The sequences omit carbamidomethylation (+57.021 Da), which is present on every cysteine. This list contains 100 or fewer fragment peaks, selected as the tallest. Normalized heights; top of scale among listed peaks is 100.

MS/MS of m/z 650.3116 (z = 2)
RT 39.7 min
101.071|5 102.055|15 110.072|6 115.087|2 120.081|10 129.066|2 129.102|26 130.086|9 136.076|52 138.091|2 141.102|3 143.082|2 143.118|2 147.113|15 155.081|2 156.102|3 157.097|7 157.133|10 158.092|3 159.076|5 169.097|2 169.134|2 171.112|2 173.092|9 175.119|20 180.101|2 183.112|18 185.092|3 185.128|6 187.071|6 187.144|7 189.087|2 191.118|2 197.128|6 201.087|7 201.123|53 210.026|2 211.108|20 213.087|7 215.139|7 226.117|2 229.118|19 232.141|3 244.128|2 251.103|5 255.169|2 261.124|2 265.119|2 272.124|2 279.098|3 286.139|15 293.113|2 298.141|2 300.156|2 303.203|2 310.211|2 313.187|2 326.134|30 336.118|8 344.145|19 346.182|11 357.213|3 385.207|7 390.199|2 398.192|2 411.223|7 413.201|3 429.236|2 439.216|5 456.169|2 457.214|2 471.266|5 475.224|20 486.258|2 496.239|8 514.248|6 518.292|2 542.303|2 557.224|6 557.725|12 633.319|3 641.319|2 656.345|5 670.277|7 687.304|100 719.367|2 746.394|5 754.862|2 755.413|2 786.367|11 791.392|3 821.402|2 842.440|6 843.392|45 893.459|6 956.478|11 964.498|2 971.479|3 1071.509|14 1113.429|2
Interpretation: EVDIGVPDENGR
Assignment confidence: 0.99
Not ruled out: none found
Modifications: none | Calculated mass: 1298.6103 Da | Explained intensity: 61% | Bonds covered: 9 of 11 | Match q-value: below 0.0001 | Measured neutral mass: 1298.609 Da | Residues whose order the peaks leave open: E1-V2, P7-D8
Assigned peaks: [(102.055, "a1"), (129.102, "internal GV-CO"), (143.118, "internal IG-CO"), (157.097, "internal GV"), (158.092, "y1-NH3"), (169.134, "internal VP-CO"), (171.112, "internal IG"), (175.119, "y1"), (185.092, "internal PD-CO"), (197.128, "internal VP"), (201.123, "a2"), (211.108, "b2-H2O"), (213.087, "internal PD"), (229.118, "b2"), (232.141, "y2"), (286.139, "internal DIG"), (326.134, "b3-H2O"), (344.145, "b3"), (346.182, "y3"), (385.207, "internal VDIG"), (439.216, "b4-H2O"), (456.169, "internal PDEN"), (457.214, "y4-H2O"), (475.224, "y4"), (486.258, "a5"), (496.239, "b5-H2O"), (514.248, "b5"), (670.277, "y6-NH3"), (687.304, "y6"), (786.367, "y7"), (843.392, "y8"), (956.478, "y9"), (1071.509, "y10")]

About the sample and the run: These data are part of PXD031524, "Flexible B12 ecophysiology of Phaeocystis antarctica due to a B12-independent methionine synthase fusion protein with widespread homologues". Organism(s): Phaeocystis antarctica. Enzymatic digestion was performed using trypsin. Acquired on Q Exactive.